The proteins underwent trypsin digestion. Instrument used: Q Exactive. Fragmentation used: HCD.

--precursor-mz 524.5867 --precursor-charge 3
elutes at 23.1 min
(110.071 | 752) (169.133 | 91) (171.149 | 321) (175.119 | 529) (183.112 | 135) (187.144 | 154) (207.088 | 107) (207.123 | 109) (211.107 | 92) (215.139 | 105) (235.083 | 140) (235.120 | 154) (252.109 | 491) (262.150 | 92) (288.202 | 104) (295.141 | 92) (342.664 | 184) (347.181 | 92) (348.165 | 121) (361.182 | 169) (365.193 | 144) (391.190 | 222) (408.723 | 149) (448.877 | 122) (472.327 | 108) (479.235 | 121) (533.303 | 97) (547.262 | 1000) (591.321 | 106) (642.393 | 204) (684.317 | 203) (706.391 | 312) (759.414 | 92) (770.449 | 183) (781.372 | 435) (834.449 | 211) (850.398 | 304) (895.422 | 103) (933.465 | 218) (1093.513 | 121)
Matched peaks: y1 at 175.119 | y3 at 361.182 | y4 at 547.262 | y5 at 684.317 | y5++ at 342.664 | y6 at 781.372 | y6++ at 391.190 | y7 at 895.422 | y9 at 1093.513 | y11+++ at 448.877 | b3 at 365.193 | b4 at 479.235 | b2-NH3 at 211.107 | b3-H2O at 347.181 | b3-NH3 at 348.165 | int PH-CO at 207.123 | int PH at 235.120 | int NH at 252.109 | imm H at 110.071
Putative peptide: LNHNPTNPHWADR
Est. probability: 0.99
Modified residues: none | Formula: C68H98N24O20 | Calculated mass: 1570.7389 Da | Error: -0.4 ppm | Cleavages seen: 9 of 12 | Observed mass: 1570.738 Da | Peptide ends: one end was not made by the enzyme